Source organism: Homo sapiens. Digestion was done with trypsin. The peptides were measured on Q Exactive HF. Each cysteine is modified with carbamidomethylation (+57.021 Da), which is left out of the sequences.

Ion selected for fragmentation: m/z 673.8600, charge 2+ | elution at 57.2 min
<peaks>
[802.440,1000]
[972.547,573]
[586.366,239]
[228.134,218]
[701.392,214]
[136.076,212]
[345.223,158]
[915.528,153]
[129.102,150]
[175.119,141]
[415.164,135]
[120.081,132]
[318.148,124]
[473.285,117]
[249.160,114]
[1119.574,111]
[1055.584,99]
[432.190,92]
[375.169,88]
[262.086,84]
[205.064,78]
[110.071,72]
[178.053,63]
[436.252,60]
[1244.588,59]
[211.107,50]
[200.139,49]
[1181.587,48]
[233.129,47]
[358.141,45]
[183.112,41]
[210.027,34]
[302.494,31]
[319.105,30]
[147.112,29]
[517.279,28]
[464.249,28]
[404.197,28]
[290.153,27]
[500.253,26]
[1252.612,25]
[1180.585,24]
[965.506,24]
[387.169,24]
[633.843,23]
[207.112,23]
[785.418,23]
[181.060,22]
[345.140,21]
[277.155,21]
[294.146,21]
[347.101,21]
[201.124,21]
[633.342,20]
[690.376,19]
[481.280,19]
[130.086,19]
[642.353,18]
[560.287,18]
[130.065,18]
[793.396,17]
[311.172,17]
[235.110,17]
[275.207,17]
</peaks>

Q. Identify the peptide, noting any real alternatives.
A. LNM[Oxidation]GITDLQGLR [high, 99%]

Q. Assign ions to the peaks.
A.
175.119	y1
345.223	y3
473.285	y4
586.366	y5
701.392	y6
802.440	y7
915.528	y8
972.547	y9
1119.574	y10
228.134	b2
375.169	b3
432.190	b4
785.418	y7-NH3
1055.584	y10-CH4SO
211.107	b2-NH3
311.172	b3-CH4SO
358.141	b3-NH3
415.164	b4-NH3
200.139	a2
404.197	a4
205.064	internal-M[Oxidation]G
262.086	internal-NM[Oxidation]
318.148	internal-M[Oxidation]GI
319.105	internal-NM[Oxidation]G

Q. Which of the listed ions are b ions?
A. b2, b3 and b4.

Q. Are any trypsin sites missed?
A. None present.

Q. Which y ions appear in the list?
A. y1, y3, y4, y5, y6, y7, y8, y9 and y10.